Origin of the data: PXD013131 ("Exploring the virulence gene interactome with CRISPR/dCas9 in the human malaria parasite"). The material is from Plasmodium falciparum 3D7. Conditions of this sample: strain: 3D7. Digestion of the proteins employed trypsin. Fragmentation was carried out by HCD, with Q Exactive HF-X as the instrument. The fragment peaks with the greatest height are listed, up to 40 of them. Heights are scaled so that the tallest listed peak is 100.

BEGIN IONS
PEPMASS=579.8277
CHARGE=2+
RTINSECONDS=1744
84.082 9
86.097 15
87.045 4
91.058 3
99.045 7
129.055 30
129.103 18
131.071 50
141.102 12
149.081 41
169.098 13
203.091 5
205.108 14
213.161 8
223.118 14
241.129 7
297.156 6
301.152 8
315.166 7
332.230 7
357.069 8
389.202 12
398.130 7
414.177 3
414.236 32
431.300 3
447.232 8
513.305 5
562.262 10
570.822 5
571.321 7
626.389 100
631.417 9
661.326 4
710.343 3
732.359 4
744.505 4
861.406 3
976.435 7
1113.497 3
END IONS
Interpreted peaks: 332.230: y3 +GKK; 431.300: y4 +V; 631.417: y6 +SL; 744.505: y7 +L; 129.103: y1-18; 398.130: b4-17; 710.343: b7-18; 570.822: precursor-18^2; 571.321: precursor-17^2; 84.082: K-17 immonium; 86.097: L/I immonium
Suggested sequence: QDNGLSLVGKK - 0.90
PTMs: none; Molecular formula: C49H87N15O17; Calculated mass: 1157.6404 Da; Precursor mass error: +0.4 ppm; Bond coverage: 4 of 10; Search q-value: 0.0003; Protein match: PRE-binding protein (PF3D7_1011800, Q8IJS7); Residues: 700-710; Species: Plasmodium falciparum; Order taken from the database: Q1-G4, S6-L7, G9-K11